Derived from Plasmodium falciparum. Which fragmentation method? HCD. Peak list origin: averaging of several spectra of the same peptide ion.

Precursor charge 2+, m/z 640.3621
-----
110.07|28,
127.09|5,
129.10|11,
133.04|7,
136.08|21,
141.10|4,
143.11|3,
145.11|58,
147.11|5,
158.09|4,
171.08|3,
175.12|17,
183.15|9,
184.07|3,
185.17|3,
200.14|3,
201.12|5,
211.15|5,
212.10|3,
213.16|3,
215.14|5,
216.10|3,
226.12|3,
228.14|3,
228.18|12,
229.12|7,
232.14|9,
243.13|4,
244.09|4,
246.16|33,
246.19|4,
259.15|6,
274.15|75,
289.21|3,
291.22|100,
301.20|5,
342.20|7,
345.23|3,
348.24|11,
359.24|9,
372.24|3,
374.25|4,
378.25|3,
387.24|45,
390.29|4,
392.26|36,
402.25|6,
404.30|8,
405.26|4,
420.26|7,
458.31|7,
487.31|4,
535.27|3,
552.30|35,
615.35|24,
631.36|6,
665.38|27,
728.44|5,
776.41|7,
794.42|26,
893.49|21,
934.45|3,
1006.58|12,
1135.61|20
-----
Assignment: [+144.1021]-EIVELC[+57.0215]TK[+144.1021] (0.99)
Calculated monoisotopic mass: 1278.7097 Da; Explained intensity: 70%; Residues whose order the peaks leave open: none
Fragment ions:
mz,ion
291.22,y1
392.26,y2
552.30,y3
665.38,y4
794.42,y5
893.49,y6
1006.58,y7
274.15,b1
387.24,b2
615.35,b4
728.44,b5
374.25,y2-H2O
535.27,y3-NH3
776.41,y5-H2O
246.16,a1
359.24,a2
458.31,a3
631.36,precursor-H2O++
185.17,int. IV-CO
201.12,int. VE-CO
213.16,int. IV
215.14,int. EL-CO
229.12,int. VE
243.13,int. EL
342.20,int. IVE
133.04,immonium C(cam)
145.11,cleaved tag